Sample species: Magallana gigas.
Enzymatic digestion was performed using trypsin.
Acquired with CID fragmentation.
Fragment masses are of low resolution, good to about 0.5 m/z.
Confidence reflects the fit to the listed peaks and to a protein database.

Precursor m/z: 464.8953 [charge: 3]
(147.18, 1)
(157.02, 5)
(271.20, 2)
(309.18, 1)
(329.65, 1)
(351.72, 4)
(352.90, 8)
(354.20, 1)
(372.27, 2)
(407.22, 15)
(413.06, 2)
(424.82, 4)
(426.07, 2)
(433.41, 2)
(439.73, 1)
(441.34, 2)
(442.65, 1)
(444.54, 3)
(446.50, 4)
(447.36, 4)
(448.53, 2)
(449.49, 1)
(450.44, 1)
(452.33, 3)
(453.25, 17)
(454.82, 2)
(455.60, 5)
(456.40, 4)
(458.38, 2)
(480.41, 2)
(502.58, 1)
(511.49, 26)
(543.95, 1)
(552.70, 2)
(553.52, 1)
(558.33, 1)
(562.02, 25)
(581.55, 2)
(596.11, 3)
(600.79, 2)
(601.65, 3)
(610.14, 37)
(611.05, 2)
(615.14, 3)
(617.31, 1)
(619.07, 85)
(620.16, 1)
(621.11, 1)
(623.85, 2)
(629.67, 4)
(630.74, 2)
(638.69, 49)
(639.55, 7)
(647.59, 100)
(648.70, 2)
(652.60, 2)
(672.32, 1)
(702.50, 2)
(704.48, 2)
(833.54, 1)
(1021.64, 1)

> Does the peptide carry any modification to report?
Negative.

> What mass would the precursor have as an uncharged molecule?
1391.664 Da, found by subtracting 1.00728 from the m/z and multiplying the difference by 3.

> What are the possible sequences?
VGNTSTESHGYLK (99%)

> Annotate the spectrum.
157.02 = b2; 271.20 = b3; 352.90 = y6(2+); 407.22 = y11-18(3+) or y11-17(3+); 413.06 = y11(3+); 511.49 = y9(2+); 562.02 = y10(2+); 610.14 = y11-18(2+) or y11-17(2+); 619.07 = y11(2+); 638.69 = y12-18(2+) or y12-17(2+); 647.59 = y12(2+)

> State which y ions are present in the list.
y6, y9, y10, y11 and y12.

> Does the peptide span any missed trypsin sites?
Missed cleavages: none.

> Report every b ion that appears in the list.
b2 and b3.

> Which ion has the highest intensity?
Assignment for m/z 647.59: y12(2+), i.e. the last 12 residues (GNTSTESHGYLK), charge 2+.